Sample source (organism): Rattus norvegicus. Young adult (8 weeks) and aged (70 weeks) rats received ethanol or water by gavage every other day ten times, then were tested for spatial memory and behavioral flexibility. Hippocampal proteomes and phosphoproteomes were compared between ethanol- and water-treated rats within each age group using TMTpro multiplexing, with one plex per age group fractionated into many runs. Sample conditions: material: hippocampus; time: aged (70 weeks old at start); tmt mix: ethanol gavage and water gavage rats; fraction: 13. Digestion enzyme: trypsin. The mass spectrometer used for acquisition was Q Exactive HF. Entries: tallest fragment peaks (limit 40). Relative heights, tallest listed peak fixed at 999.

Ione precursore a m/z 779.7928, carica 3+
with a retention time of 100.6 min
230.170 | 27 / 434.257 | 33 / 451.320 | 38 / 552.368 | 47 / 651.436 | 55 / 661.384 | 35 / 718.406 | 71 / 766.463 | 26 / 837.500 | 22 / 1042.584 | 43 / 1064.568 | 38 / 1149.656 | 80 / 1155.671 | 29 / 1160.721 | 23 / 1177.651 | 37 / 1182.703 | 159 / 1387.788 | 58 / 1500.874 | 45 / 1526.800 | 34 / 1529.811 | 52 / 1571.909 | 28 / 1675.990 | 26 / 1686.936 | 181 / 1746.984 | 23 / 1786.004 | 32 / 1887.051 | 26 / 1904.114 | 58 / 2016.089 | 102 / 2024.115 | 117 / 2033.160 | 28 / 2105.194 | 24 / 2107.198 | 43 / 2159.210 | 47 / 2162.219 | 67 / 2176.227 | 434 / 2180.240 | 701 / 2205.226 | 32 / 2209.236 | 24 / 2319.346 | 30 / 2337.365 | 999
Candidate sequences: not identified
Measured neutral mass: 2336.357 Da